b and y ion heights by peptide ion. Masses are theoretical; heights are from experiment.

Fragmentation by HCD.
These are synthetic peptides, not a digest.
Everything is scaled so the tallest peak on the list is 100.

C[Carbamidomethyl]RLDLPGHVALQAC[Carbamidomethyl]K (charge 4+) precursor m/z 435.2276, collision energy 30
147.113	47 <y1>
159.073	3 <b2^2>
273.129	20 <b4^2>
307.143	14 <y2>
317.139	3 <b2>
360.859	3 <y10^3>
378.181	17 <y3>
430.223	3 <b3>
463.747	13 <y8^2>
475.237	15 <b8^2>
492.258	10 <y9^2>
506.239	9 <y4>
524.771	11 <b9^2>
540.785	33 <y10^2>
545.250	100 <b4>
560.290	10 <b10^2>
619.323	4 <y5>
658.334	14 <b5>
690.360	16 <y6>
789.429	10 <y7>
789.433	10 <y14^2>
796.395	4 <b14^2>
983.509	4 <y9>

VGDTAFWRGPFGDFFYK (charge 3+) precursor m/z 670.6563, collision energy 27
147.113	5 <y1>
157.097	18 <b2>
272.124	15 <b3>
310.176	10 <y2>
373.172	7 <b4>
444.209	6 <b5>
457.245	3 <y3>
467.233	1 <b8^2>
495.743	1 <b9^2>
510.745	1 <y8^2>
539.256	1 <y9^2>
544.270	1 <b10^2>
591.277	2 <b6>
604.313	10 <y4>
617.306	6 <y10^2>
617.804	4 <b11^2>
703.828	1 <b13^2>
710.346	23 <y11^2>
719.340	1 <y5>
776.361	3 <y6>
777.357	3 <b7>
777.362	3 <b14^2>
783.880	55 <y12^2>
819.399	41 <y13^2>
869.922	34 <y14^2>
923.430	1 <y7>
927.436	43 <y15^2>
933.458	1 <b8>
955.947	100 <y16^2>
990.479	1 <b9>
1020.483	1 <y8>
1077.504	4 <y9>
1233.605	1 <y10>
1234.600	1 <b11>
1419.684	1 <y11>
1566.753	1 <y12>

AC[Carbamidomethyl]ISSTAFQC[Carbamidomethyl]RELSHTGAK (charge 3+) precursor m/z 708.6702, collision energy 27
232.075	28 <b2>
275.171	1 <y3>
345.159	5 <b3>
432.191	2 <b4>
600.310	2 <y6>
643.817	1 <y11^2>
717.351	4 <y12^2>
752.870	7 <y13^2>
803.394	12 <y14^2>
846.910	23 <y15^2>
890.426	100 <y16^2>
946.968	79 <y17^2>

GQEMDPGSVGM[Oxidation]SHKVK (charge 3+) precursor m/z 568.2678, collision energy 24
147.113	3 <y1>
186.087	32 <b2>
315.130	10 <b3>
571.803	66 <y11^2>
629.316	23 <y12^2>
694.837	45 <y13^2>
759.358	100 <y14^2>
802.424	3 <y7>
901.492	2 <y8>
1142.599	1 <y11>

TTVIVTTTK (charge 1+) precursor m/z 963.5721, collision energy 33
147.113	10 <y1>
203.103	19 <b2>
248.160	24 <y2>
302.171	100 <b3>
349.208	36 <y3>
415.255	96 <b4>
450.256	93 <y4>
514.324	24 <b5>
549.324	62 <y5>
615.371	10 <b6>
662.408	27 <y6>
761.477	8 <y7>
862.524	3 <y8>

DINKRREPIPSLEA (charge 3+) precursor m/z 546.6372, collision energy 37
219.098	4 <y2>
229.118	2 <b2>
456.754	10 <b7^2>
505.281	4 <b8^2>
561.823	33 <b9^2>
610.349	8 <b10^2>
648.375	2 <y11^2>
653.865	100 <b11^2>
710.407	40 <b12^2>
761.939	7 <y13^2>
774.928	55 <b13^2>
783.458	4 <b6>

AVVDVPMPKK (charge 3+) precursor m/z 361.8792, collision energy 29
147.113	13 <y1>
171.113	29 <b2>
270.181	1 <b3>
275.208	8 <y2>
300.681	22 <y5^2>
350.215	3 <y6^2>
372.261	100 <y3>
385.208	7 <b4>
469.262	1 <b9^2>
484.277	2 <b5>
503.301	13 <y4>
600.354	78 <y5>
699.422	16 <y6>
814.449	18 <y7>
913.518	1 <y8>

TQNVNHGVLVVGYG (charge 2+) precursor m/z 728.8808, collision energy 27
230.114	14 <b2>
239.103	67 <y2>
296.124	35 <y3>
344.156	5 <b3>
395.193	36 <y4>
425.712	13 <b8^2>
482.254	53 <b9^2>
494.261	5 <y5>
531.788	37 <b10^2>
581.322	12 <b11^2>
609.833	16 <b12^2>
694.327	9 <b6>
751.348	8 <b7>
850.417	37 <b8>
963.501	67 <b9>
1062.569	100 <b10>
1161.637	50 <b11>
1218.659	53 <b12>
1227.648	5 <y12>